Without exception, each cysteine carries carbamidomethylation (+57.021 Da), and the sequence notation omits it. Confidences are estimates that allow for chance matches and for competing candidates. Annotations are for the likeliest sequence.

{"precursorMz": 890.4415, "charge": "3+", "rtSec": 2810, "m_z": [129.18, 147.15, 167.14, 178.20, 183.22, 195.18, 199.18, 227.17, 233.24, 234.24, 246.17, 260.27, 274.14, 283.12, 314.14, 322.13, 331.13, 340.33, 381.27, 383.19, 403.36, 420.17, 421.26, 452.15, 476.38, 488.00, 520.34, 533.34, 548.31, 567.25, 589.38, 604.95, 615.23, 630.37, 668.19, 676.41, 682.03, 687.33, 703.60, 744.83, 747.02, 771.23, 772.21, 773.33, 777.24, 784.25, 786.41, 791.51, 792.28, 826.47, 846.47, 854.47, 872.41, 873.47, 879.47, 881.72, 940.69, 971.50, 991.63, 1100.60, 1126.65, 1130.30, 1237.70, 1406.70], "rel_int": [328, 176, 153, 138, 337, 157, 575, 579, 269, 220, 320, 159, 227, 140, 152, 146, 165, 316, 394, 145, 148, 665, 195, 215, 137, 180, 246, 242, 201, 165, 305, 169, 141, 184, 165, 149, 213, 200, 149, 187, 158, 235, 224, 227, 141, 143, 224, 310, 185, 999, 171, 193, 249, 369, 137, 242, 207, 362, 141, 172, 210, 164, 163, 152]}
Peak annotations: {"147.15": "y1+ +K", "260.27": "y2+ +L", "420.17": "y3+ +C", "533.34": "y4+ +I", "771.23": "y6+ +TH", "971.50": "y8+ +SL", "1100.60": "y9+ +E", "1237.70": "y10+ +H", "703.60": "y12++ +PA", "1130.30": "y20++", "227.17": "b2+ +LL", "340.33": "b3+ +L", "548.31": "b5+ +AH", "676.41": "b7+ +GA", "791.51": "b8+ +D", "567.25": "b16+++", "129.18": "y1-H2O+", "773.33": "b8-H2O+", "991.63": "b19-H2O++", "199.18": "a2+", "520.34": "a5+", "421.26": "y3+ isotope"}
Sequence: LLLAHGADPSECPAHESLTHICLK [99%]
Modifications: only the fixed ones
Elemental formula: C115H185N33O36S2
Precursor mass error: -2.8 ppm
Matched intensity: 39%
Bond coverage: 15 of 23
Protein: Ankyrin repeat and SOCS box protein 6 (ASB6, Q9NWX5)
Neutral mass: 2668.303 Da
Residues the ladder does not order: G6-A7, P9-C12, P13-A14, S17-L18, T19-H20

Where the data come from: Organism of origin: Homo sapiens. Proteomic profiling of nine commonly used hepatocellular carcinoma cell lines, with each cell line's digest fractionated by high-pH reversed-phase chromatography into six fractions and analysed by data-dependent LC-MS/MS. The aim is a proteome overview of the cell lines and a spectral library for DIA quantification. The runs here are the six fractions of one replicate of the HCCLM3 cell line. Experimental condition: run type: fraction series; strain: HCCLM3; material: cultured cells; health: hepatocellular carcinoma; medium: DMEM with 10% fetal bovine serum; extract: whole-cell lysate tryptic peptides, high-pH reversed-phase fractionated; fraction: 5. Digest: trypsin. The instrument was Q Exactive HF, and the fragmentation method was HCD. Fragment m/z values are accurate only to about 0.5.